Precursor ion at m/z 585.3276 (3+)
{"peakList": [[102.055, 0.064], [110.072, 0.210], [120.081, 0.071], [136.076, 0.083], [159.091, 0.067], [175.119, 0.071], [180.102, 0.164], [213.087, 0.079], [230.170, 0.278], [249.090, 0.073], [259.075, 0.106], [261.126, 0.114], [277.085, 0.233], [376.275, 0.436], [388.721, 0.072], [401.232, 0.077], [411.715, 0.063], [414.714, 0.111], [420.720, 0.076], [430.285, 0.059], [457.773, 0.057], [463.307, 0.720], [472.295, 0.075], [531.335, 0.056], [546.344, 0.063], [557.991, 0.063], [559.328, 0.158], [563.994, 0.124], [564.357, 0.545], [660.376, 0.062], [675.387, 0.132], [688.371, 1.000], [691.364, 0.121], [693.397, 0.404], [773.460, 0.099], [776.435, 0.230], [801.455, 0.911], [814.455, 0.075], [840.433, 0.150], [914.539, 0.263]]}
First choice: (tmt)-SLEEIIM(ox)ETSK(tmt), 99%
Modified residues: a TMT 6/10/11-plex tag on the N-terminus, oxidation on M7 and a TMT 6/10/11-plex tag on K11 | Theoretical neutral mass: 1752.9585 Da | Matched intensity: 83% | Backbone bonds with an ion: 9 of 10 | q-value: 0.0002 | Precursor neutral mass: 1752.961 Da | Residues whose order the peaks leave open: S1-L2
Peak annotations: b4 at 688.371, b5 at 801.455, y2 at 463.307, y3 at 564.357, y1 at 376.275, y4 at 693.397, cleaved tag at 230.170, b6 at 914.539, internal M(ox)E at 277.085, y5-CH4SO at 776.435, b3 at 559.328, y5 at 840.433, y4-H2O at 675.387, precursor-CH4SO+++ at 563.994, internal IM(ox) at 261.126, internal M(ox)E-H2O at 259.075, a5 at 773.460, y5++ at 420.720, internal M(ox)E-CO at 249.090, y5-CH4SO++ at 388.721, imm(E) at 102.055, y5-H2O++ at 411.715, y3-H2O at 546.344, a4 at 660.376, b2 at 430.285, a3 at 531.335

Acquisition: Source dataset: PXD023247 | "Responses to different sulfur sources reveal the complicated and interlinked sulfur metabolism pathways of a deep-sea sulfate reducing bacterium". Sampled organism(s): Oceanidesulfovibrio marinus. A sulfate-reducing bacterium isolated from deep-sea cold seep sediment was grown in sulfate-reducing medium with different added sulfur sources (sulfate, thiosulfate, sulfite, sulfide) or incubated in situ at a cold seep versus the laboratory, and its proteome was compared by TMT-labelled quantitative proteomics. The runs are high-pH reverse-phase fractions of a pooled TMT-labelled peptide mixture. Conditions of this sample: run type: fraction series; strain: CS1; material: cells. The protease used was trypsin. Acquisition: HCD on Q Exactive Plus.